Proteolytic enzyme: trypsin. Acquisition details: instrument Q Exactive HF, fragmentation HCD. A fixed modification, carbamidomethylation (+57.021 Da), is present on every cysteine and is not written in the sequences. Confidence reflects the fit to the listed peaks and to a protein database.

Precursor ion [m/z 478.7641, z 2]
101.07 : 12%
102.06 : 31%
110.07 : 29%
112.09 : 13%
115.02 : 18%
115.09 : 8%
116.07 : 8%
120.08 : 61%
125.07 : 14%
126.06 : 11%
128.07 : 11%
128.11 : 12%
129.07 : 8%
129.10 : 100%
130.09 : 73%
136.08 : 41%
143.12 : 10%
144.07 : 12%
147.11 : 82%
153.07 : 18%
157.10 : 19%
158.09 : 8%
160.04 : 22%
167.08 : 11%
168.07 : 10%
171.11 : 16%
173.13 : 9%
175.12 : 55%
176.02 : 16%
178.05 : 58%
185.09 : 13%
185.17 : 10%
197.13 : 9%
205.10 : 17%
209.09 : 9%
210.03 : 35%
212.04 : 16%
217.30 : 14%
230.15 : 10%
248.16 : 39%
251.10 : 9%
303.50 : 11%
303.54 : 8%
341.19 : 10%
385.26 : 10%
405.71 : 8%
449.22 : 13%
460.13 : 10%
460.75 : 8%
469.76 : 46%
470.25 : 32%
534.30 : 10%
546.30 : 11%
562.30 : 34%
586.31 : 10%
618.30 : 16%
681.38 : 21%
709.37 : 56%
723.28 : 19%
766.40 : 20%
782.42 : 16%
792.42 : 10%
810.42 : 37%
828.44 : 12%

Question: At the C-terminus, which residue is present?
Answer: K, that is, lysine.

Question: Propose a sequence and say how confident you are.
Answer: YREIFTK
Probability correct: 90%

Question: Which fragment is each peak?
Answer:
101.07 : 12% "?"
102.06 : 31% "Imm-E"
110.07 : 29% "?"
112.09 : 13% "Imm-R-NH3"
115.02 : 18% "?"
115.09 : 8% "?"
116.07 : 8% "?"
120.08 : 61% "Imm-F"
125.07 : 14% "?"
126.06 : 11% "?"
128.07 : 11% "?"
128.11 : 12% "?"
129.07 : 8% "?"
129.10 : 100% "y1-H2O"
130.09 : 73% "y1-NH3"
136.08 : 41% "Imm-Y"
143.12 : 10% "?"
144.07 : 12% "?"
147.11 : 82% "y1"
153.07 : 18% "?"
157.10 : 19% "?"
158.09 : 8% "?"
160.04 : 22% "?"
167.08 : 11% "?"
168.07 : 10% "?"
171.11 : 16% "?"
173.13 : 9% "?"
175.12 : 55% "?"
176.02 : 16% "?"
178.05 : 58% "?"
185.09 : 13% "?"
185.17 : 10% "?"
197.13 : 9% "?"
205.10 : 17% "?"
209.09 : 9% "?"
210.03 : 35% "?"
212.04 : 16% "?"
217.30 : 14% "?"
230.15 : 10% "y2-H2O"
248.16 : 39% "y2"
251.10 : 9% "?"
303.50 : 11% "?"
303.54 : 8% "?"
341.19 : 10% "?"
385.26 : 10% "?"
405.71 : 8% "b6^2"
449.22 : 13% "?"
460.13 : 10% "?"
460.75 : 8% "?"
469.76 : 46% "prec-H2O^2"
470.25 : 32% "prec-NH3^2"
534.30 : 10% "a4"
546.30 : 11% "?"
562.30 : 34% "b4"
586.31 : 10% "?"
618.30 : 16% "?"
681.38 : 21% "?"
709.37 : 56% "b5"
723.28 : 19% "?"
766.40 : 20% "?"
782.42 : 16% "a6"
792.42 : 10% "?"
810.42 : 37% "b6"
828.44 : 12% "?"

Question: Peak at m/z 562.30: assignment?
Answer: Ion: b4. m/z: 562.30. Corresponds to the first 4 residues (YREI), charge 1+.